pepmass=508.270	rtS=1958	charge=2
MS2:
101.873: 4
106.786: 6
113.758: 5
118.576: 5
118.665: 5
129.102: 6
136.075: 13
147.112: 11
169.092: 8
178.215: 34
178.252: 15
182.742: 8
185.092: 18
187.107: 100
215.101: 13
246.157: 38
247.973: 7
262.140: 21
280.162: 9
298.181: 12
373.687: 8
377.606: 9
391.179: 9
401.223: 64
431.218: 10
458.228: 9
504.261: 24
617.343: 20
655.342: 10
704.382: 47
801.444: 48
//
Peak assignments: 147.112 y1 +K | 262.140 y2 +D | 391.179 y3 +E | 504.261 y4 +L | 617.343 y5 +I | 704.382 y6 +S | 801.444 y7 +P | 401.223 y7++ | 215.101 b2 +DV | 129.102 y1-H2O | 187.107 a2 | 185.092 int PS
Suggested sequence: DVPSILEDK
Estimated probability: 0.99
Mods: none | Theoretical neutral mass: 1014.5233 Da | Share of listed intensity explained: 64% | Bonds covered: 7 of 8 | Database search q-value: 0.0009

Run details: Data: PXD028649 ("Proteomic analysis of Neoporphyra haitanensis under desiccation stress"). The sample analysed here came from Pyropia haitanensis. Cleavage enzyme: trypsin. Note that the data were acquired on Orbitrap Fusion Lumos with HCD fragmentation.